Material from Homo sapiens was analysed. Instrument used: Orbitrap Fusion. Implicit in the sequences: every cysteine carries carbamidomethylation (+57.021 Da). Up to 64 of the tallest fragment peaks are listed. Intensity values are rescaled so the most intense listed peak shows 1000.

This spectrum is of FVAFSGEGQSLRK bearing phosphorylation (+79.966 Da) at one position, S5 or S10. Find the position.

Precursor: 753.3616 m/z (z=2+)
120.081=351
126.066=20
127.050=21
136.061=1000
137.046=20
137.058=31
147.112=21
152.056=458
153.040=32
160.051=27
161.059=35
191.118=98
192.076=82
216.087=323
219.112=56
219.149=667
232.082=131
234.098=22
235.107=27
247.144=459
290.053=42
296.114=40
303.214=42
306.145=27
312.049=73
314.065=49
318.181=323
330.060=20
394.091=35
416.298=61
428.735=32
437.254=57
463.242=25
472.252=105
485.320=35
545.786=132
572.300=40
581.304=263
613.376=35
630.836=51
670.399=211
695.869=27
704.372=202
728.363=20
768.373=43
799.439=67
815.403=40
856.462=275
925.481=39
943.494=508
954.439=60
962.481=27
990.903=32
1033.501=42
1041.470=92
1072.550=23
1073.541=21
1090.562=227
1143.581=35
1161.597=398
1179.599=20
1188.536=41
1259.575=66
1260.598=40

Agreement with y6 at 768.373 and y8 at 954.439 is found for S10 but not for S5. The site is S10, that is, FVAFSGEGQS(ph)LRK.

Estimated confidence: 0.99
Matched peaks:
y1: 147.112
y2: 303.214
y3: 416.298
y6: 768.373
y8: 954.439
y9: 1041.470
y10: 1188.536
y11: 1259.575
b2: 247.144
b3: 318.181
y4-H3PO4: 485.320
y5-H3PO4: 613.376
y6-H3PO4: 670.399
y7-H3PO4: 799.439
y8-H3PO4: 856.462
y8-H3PO4 2+: 428.735
y9-H3PO4: 943.494
y9-H3PO4 2+: 472.252
y10-H3PO4: 1090.562
y10-H3PO4 2+: 545.786
y11-H3PO4: 1161.597
y11-H3PO4 2+: 581.304
y12-H3PO4 2+: 630.836
a2: 219.149
precursor-H3PO4 2+: 704.372
AF-CO internal: 191.118
AF internal: 219.112
FS internal: 235.107
AFS internal: 306.145
imm(F): 120.081
y11 isotope: 1260.598